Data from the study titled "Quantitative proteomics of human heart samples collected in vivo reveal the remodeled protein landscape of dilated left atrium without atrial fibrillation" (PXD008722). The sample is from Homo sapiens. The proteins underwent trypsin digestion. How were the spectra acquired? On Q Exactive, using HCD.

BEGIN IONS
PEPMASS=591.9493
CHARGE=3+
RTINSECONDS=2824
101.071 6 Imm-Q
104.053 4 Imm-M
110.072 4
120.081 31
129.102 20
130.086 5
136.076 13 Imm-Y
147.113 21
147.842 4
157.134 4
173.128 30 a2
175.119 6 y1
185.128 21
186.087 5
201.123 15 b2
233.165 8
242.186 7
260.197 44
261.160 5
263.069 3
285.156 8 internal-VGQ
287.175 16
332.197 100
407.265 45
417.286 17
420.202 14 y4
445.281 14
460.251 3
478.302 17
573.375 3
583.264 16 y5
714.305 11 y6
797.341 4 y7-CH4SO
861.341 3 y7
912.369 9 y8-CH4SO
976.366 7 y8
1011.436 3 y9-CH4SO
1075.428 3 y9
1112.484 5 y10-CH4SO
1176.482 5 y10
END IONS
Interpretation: TVVGQITVDM(ox)MYGGMR
How sure: confident, 98%
Matched intensity: 29%
Backbone bonds with an ion: 9 of 15
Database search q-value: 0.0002
Taxon: Homo sapiens
Measured neutral mass: 1772.826 Da